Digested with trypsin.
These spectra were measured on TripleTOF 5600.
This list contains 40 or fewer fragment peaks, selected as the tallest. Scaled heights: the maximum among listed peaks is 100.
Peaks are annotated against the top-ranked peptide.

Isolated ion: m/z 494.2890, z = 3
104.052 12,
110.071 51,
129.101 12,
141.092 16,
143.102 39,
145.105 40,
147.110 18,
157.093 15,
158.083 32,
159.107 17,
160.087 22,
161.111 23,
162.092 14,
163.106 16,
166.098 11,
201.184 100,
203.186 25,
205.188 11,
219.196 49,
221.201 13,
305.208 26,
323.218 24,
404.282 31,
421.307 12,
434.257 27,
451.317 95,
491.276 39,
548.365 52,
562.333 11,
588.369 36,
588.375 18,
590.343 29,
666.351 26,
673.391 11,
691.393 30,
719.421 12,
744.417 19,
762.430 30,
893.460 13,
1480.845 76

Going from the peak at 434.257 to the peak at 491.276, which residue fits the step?
Peak-to-peak difference 57.019; matches glycine (G), residue mass 57.021.

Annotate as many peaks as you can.
451.317 = y1 +K(itraq8), 588.375 = y2 +H, 719.421 = y3 +M, 434.257 = b1 +(itraq8)-E, 491.276 = b2 +G, 590.343 = b3 +V, 691.393 = b4 +T, 762.430 = b5 +A, 893.460 = b6 +M, 673.391 = b4-H2O, 744.417 = b5-H2O, 1480.845 = prec, 104.052 = imm(M), 110.071 = imm(H)

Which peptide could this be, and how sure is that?
(itraq8)-EGVTAMHK(itraq8) 0.90

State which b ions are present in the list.
b1, b2, b3, b4, b5 and b6.

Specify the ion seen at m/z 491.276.
That peak, m/z 491.276, is b2: the first 2 residues (EG), charge 1+.

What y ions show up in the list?
y1, y2 and y3.

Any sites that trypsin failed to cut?
Zero.